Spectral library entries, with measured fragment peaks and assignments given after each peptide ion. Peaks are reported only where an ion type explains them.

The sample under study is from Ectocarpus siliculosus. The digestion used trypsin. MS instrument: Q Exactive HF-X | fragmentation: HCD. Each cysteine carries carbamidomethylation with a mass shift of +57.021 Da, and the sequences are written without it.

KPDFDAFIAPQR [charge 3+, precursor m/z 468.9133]
#1 (934.47 9.0) (b8)
#2 (821.38 67.5) (b7)
#3 (793.39 7.9) (a7)
#4 (693.29 4.1) (PDFDAF internal)
#5 (674.31 46.7) (b6)
#6 (603.28 10.7) (b5)
#7 (584.35 38.9) (y5)
#8 (546.22 8.1) (PDFDA internal)
#9 (475.18 8.4) (PDFD internal)
#10 (471.27 85.4) (y4)
#11 (454.24 5.3) (y4-NH3)
#12 (400.23 100.0) (y3)
#13 (383.20 13.8) (y3-NH3)
#14 (360.16 4.1) (PDF internal)
#15 (303.18 9.1) (y2)
#16 (236.14 6.0) (y4(2+))
#17 (226.16 4.4) (b2)
#18 (226.12 7.4) (PQ internal)
#19 (200.62 33.9) (y3(2+))
#20 (185.13 4.4) (IA internal)
#21 (175.12 30.8) (y1)
#22 (157.13 4.1) (IA-CO internal)
#23 (120.08 96.4) (immonium F)
Probability correct: 99%

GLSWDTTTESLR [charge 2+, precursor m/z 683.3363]
#1 (1195.56 25.9) (y10)
#2 (1108.53 25.2) (y9)
#3 (922.45 100.0) (y8)
#4 (904.44 12.8) (y8-H2O)
#5 (807.42 54.7) (y7)
#6 (706.37 33.0) (y6)
#7 (674.33 6.6) (prec-H2O(2+))
#8 (605.33 23.0) (y5)
#9 (546.25 5.0) (y9-NH3(2+))
#10 (504.28 10.8) (y4)
#11 (426.21 5.8) (b4-H2O)
#12 (389.15 13.4) (SWD internal)
#13 (375.24 13.8) (y3)
#14 (302.11 6.3) (WD internal)
#15 (274.12 31.1) (SW internal)
#16 (258.15 20.3) (b3)
#17 (256.11 4.6) (SW-H2O internal)
#18 (246.12 39.2) (SW-CO internal)
#19 (240.13 5.3) (b3-H2O)
#20 (175.12 14.6) (y1)
#21 (171.11 41.7) (b2)
#22 (159.09 54.6) (immonium W)
#23 (143.12 55.6) (a2)
Probability correct: 99%

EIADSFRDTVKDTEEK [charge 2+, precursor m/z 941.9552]
#1 (1607.76 11.4) (b14)
#2 (1377.67 34.7) (b12)
#3 (1359.65 5.9) (b12-H2O)
#4 (1262.64 19.3) (b11)
#5 (1134.54 23.1) (b10)
#6 (1116.54 8.8) (b10-H2O)
#7 (1106.55 6.1) (a10)
#8 (1035.48 4.7) (b9)
#9 (949.48 10.8) (y8)
#10 (934.43 17.4) (b8)
#11 (932.95 100.0) (prec-H2O(2+))
#12 (877.43 7.2) (y15(2+))
#13 (868.90 20.1) (b15(2+))
#14 (859.90 5.5) (b15-H2O(2+))
#15 (820.89 8.1) (y14(2+))
#16 (819.40 5.6) (b7)
#17 (804.38 10.6) (b14(2+))
#18 (795.38 6.1) (b14-H2O(2+))
#19 (785.38 5.0) (y13(2+))
#20 (749.37 13.5) (y6)
#21 (727.86 38.6) (y12(2+))
#22 (621.27 23.9) (y5)
#23 (603.26 9.0) (y5-H2O)
#24 (506.25 50.4) (y4)
#25 (405.20 10.3) (y3)
#26 (387.19 9.0) (y3-H2O)
#27 (276.16 26.9) (y2)
#28 (258.15 18.4) (y2-H2O)
#29 (243.13 10.9) (b2)
#30 (215.14 25.7) (a2)
#31 (147.11 8.2) (y1)
#32 (130.09 4.8) (y1-NH3)
Probability correct: 99%

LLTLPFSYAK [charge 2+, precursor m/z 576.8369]
#1 (926.50 33.2) (y8)
#2 (825.45 8.6) (y7)
#3 (712.37 63.9) (y6)
#4 (615.31 4.5) (y5)
#5 (566.26 5.6) (PFSYA internal)
#6 (468.24 10.1) (y4)
#7 (381.21 6.4) (y3)
#8 (358.21 11.5) (LPF internal)
#9 (356.69 11.5) (y6(2+))
#10 (332.16 8.1) (PFS internal)
#11 (328.22 20.5) (b3)
#12 (310.21 24.6) (b3-H2O)
#13 (245.13 10.6) (PF internal)
#14 (227.18 35.1) (b2)
#15 (217.13 5.2) (PF-CO internal)
#16 (215.14 9.1) (LT internal)
#17 (211.14 9.0) (LP internal)
#18 (199.18 74.7) (a2)
#19 (197.13 5.0) (LT-H2O internal)
#20 (187.14 14.0) (LT-CO internal)
#21 (183.15 5.9) (LP-CO internal)
#22 (147.11 8.1) (y1)
#23 (136.08 10.5) (immonium Y)
#24 (130.09 4.7) (y1-NH3)
#25 (129.10 12.1) (y1-H2O)
#26 (120.08 19.8) (immonium F)
#27 (86.10 100.0) (immonium L/I)
#28 (84.08 8.4) (immonium K-NH3)
Probability correct: 99%